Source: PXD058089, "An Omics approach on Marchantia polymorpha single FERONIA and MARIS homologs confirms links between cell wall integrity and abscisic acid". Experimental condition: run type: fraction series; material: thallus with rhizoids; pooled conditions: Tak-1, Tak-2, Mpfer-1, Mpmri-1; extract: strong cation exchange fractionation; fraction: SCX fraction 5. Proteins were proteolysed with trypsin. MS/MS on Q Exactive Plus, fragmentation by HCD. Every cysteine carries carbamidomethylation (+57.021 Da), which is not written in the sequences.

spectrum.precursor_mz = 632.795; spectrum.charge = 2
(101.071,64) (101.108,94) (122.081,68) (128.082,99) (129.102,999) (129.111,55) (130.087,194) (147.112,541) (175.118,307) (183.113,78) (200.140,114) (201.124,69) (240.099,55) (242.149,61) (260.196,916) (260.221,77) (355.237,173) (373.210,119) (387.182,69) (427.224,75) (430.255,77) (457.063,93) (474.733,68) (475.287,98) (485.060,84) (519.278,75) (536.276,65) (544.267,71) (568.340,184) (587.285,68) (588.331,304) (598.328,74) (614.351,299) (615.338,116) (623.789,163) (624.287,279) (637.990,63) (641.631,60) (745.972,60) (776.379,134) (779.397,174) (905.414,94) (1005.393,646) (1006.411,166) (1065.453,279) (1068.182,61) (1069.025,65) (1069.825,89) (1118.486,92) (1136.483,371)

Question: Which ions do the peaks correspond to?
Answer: 147.112 y(1) +K; 260.196 y(2) +L; 519.278 y(5) +SGD; 776.379 y(7) +EQ; 905.414 y(8) +E; 1065.453 y(9) +C; 1136.483 y(10) +A; 200.140 b(2) +KA; 1005.393 b(9); 1118.486 b(10) +L; 129.102 y(1)-H2O; 130.087 y(1)-NH3; 183.113 b(2)-NH3; 101.108 a(1); 623.789 p-H2O++; 624.287 p-NH3++; 101.071 imm Q

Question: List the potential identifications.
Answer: KACEEQSGDLK
Match confidence: confident, 99%

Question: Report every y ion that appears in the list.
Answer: y1, y2, y5, y7, y8, y9 and y10.

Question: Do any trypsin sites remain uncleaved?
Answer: The count is 1, after K1.